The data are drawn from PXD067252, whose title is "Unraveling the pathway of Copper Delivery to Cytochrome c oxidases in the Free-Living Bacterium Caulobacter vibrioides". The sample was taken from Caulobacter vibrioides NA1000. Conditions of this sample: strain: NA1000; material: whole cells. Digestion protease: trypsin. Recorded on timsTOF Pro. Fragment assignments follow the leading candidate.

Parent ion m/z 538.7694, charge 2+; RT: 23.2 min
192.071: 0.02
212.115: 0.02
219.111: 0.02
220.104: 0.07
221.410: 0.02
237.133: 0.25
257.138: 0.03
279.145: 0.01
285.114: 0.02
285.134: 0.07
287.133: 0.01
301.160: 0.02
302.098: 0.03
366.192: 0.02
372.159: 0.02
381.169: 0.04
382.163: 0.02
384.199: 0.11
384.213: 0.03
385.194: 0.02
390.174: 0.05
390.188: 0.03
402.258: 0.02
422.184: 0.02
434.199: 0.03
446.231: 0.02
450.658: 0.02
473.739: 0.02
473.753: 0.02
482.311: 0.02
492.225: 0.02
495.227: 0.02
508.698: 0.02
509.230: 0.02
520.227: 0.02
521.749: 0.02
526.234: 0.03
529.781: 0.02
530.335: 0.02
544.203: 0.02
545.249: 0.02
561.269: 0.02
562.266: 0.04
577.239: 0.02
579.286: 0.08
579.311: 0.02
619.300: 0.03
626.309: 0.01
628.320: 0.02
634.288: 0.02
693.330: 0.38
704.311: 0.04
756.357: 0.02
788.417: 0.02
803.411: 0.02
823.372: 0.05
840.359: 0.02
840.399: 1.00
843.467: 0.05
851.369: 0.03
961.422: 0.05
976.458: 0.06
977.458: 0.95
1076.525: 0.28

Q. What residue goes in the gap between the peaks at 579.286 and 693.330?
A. The gap equals 114.044 and corresponds to asparagine (N), which has a residue mass of 114.043.

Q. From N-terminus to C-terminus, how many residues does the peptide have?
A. It contains 8 residues.

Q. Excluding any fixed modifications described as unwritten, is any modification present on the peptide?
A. No reportable modification.

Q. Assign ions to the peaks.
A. 579.29: y4, 693.33: y5 +N, 840.40: y6 +F, 977.46: y7 +H, 237.13: b2 +VH, 384.20: b3 +F, 626.31: b5 +NQ, 287.13: y2-NH3, 434.20: y3-NH3, 562.27: y4-NH3, 823.37: y6-NH3, 366.19: b3-H2O, 1076.53: parent, 257.14: int. HF-CO, 285.13: int. HF, 390.17: int. FNQ

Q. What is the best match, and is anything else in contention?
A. VHFNQFER (0.99)